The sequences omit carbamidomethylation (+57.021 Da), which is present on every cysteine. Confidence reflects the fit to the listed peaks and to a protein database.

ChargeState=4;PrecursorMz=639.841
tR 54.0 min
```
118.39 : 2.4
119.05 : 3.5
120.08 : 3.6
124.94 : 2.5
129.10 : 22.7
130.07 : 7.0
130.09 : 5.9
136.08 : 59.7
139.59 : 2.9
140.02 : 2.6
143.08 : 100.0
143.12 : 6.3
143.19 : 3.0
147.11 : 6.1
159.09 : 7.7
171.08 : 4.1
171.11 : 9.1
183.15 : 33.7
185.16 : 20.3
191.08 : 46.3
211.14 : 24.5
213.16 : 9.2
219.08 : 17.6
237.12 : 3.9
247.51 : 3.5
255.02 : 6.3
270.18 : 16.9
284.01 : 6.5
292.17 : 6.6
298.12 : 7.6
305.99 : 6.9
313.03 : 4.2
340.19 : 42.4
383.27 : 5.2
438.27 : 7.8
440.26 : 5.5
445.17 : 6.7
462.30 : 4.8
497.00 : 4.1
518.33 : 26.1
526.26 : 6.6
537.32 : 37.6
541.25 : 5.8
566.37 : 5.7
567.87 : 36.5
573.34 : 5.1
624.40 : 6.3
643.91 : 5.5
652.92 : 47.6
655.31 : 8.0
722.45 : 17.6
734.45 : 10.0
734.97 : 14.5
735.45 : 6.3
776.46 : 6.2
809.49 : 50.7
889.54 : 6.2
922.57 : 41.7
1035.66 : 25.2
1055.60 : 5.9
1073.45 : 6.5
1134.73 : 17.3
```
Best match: SMPLEWEDTYGIVLLSGVKYKK
Probability: 0.99
Also possible: none
Formula: C119H186N26O34S
Theoretical neutral mass: 2555.3345 Da
Intensity explained: 72%
Source protein: Tumor necrosis factor ligand superfamily member 6 (FASLG, P48023)
Protein's organism: Homo sapiens
Precursor neutral mass: 2555.335 Da
Order not fixed by the main ion series: S1-M2, P3-T9, G17-V18, Y20-K21
Fragment ions:
- y1-H2O, 129.10
- y1-NH3, 130.09
- immonium Y, 136.08
- internal GI-CO, 143.12
- y1, 147.11
- immonium W, 159.09
- internal GI, 171.11
- internal PL-CO, 183.15
- internal IV-CO, 185.16
- a2, 191.08
- internal PL, 211.14
- internal IV, 213.16
- b2, 219.08
- internal GIV, 270.18
- internal KY, 292.17
- b3-H2O, 298.12
- internal PLE, 340.19
- internal GIVL, 383.27
- y3, 438.27
- internal EWE, 445.17
- y9²⁺, 518.33
- internal PLEW, 526.26
- y4, 566.37
- y10²⁺, 567.87
- y11²⁺, 624.40
- y12-H2O²⁺, 643.91
- y12²⁺, 652.92
- internal PLEWE, 655.31
- y6, 722.45
- y13²⁺, 734.45
- y14-NH3²⁺, 776.46
- y7, 809.49
- y8, 922.57
- y9, 1035.66
- y10, 1134.73

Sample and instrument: Sample source (organism): Homo sapiens. The proteins had been digested by trypsin. Fragmentation used: HCD.